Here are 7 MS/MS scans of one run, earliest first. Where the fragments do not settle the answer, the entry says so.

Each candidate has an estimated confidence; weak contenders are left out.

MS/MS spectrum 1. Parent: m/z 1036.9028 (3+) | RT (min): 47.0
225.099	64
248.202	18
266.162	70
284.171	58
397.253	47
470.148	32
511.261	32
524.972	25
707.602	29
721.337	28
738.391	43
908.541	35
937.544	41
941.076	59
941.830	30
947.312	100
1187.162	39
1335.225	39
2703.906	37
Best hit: SKSHANIGTIGHVDHGKTTLTAAITTVLHK
Assignment confidence: 0.60
Ions assigned: [(266.162, "y_2-H2O"), (284.171, "y_2"), (397.253, "y_3"), (511.261, "b_5"), (738.391, "b_7"), (1335.225, "y_26++")]

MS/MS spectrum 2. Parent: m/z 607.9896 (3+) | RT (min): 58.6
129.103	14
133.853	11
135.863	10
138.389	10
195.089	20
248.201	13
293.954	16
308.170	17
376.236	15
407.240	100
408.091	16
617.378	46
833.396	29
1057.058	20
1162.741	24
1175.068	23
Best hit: HGIVPIIC[+57.0215]VGETLEER
Assignment confidence: 0.90
Mass error: +0.8 ppm
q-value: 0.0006
Ions assigned: [(195.089, "b_2"), (308.170, "b_3"), (407.240, "b_4"), (617.378, "b_6"), (833.396, "y_7")]

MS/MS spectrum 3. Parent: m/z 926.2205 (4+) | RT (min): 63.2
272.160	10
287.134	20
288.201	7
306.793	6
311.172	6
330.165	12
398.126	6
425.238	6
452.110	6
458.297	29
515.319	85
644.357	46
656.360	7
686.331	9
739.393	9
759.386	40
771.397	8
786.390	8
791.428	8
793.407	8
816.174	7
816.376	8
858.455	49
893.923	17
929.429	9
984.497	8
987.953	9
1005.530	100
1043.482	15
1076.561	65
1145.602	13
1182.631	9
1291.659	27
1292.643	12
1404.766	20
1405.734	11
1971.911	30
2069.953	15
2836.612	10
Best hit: VLKSAIANAEHNYEMDANNLVISQAFVDEGPTLK
Assignment confidence: 0.90
Mass error: +3.3 ppm
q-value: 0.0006
Ions assigned: [(272.160, "internal SAI"), (287.134, "internal SQA"), (458.297, "y_4"), (515.319, "y_5"), (644.357, "y_6"), (759.386, "y_7"), (858.455, "y_8"), (893.923, "b_16++"), (929.429, "b_17++"), (1005.530, "y_9"), (1043.482, "b_19++"), (1076.561, "y_10"), (1291.659, "y_12"), (1971.911, "b_18")]

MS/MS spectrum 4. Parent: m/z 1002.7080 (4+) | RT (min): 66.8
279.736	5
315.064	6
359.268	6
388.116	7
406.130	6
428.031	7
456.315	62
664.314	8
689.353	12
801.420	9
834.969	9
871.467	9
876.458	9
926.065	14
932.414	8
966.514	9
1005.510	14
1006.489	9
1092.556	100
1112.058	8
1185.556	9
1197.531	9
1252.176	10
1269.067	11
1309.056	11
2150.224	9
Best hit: EM[+15.9949]ELQTSRSYWEEMHTRYENWISGFNAC[+57.0215]PVLK
Assignment confidence: 0.60
Ions assigned: [(359.268, "y_3"), (388.116, "b_3-H2O"), (406.130, "b_3"), (456.315, "y_4"), (801.420, "y_7"), (1005.510, "y_9"), (1092.556, "y_10"), (1309.056, "b_20++")]

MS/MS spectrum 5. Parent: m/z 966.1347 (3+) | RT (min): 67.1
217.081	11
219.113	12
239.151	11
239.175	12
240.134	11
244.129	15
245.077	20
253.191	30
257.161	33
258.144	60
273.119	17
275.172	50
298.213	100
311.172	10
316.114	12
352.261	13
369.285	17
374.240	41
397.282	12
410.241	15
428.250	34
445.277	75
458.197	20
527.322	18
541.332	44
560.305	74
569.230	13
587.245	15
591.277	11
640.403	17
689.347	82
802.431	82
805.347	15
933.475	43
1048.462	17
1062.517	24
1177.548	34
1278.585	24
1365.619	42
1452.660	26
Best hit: LALVSGVFAESGQNASSTDEMLEDAVQK
Assignment confidence: 0.99
Mass error: +0.5 ppm
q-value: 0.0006
Ions assigned: [(217.081, "internal ES"), (219.113, "internal FA"), (244.129, "internal VSG"), (245.077, "internal DE"), (257.161, "y_2-H2O"), (258.144, "y_2-NH3"), (273.119, "internal SGQ"), (275.172, "y_2"), (298.213, "b_3"), (316.114, "internal EDA"), (369.285, "a_4"), (374.240, "y_3"), (397.282, "b_4"), (428.250, "y_4-NH3"), (445.277, "y_4"), (541.332, "b_6"), (560.305, "y_5"), (640.403, "b_7"), (689.347, "y_6"), (802.431, "y_7"), (933.475, "y_8"), (1062.517, "y_9"), (1177.548, "y_10"), (1278.585, "y_11"), (1365.619, "y_12"), (1452.660, "y_13")]

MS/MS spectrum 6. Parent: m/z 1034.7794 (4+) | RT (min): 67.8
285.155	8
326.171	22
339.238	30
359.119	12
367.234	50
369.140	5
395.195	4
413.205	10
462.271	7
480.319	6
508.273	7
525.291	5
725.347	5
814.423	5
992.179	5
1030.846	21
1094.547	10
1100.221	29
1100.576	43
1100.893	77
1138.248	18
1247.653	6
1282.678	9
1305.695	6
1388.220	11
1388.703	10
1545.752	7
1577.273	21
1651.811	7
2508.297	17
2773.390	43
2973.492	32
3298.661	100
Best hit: DDQPIGVIPIDSIYTPVSRVSYQVENTRVGQVANYDK
Assignment confidence: 0.60
Ions assigned: [(285.155, "internal VGQ"), (326.171, "internal PID"), (359.119, "b_3"), (367.234, "internal PIGV"), (413.205, "internal PIDS"), (480.319, "internal PIGVI"), (725.347, "b_7"), (1100.221, "y_29+++"), (1100.576, "b_30+++"), (2773.390, "y_24"), (2973.492, "y_26"), (3298.661, "y_29")]

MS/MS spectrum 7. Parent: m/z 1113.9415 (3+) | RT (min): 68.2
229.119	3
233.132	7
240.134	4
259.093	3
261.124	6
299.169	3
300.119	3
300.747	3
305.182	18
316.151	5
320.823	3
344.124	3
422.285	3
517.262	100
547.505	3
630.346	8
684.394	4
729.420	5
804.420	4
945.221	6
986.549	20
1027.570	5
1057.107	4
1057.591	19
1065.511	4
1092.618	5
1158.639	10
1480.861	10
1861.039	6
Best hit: M[+15.9949]LKPLGDRVVIELVESEEKTASGIVLPDSAK
Assignment confidence: 0.90
Mass error: +0.6 ppm
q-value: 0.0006
Ions assigned: [(229.119, "internal VE"), (233.132, "a_2"), (259.093, "internal EE"), (261.124, "b_2"), (300.119, "internal PDS"), (305.182, "y_3"), (316.151, "internal VES"), (517.262, "y_5"), (630.346, "y_6"), (684.394, "b_12++"), (729.420, "y_7"), (986.549, "y_10"), (1057.591, "y_11"), (1158.639, "y_12"), (1480.861, "b_13"), (1861.039, "b_17-CH4SO")]

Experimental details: Proteomics-type runs of Bacillus samples. Sample conditions: organism: Bacillus sp. The peptides result from digestion with trypsin.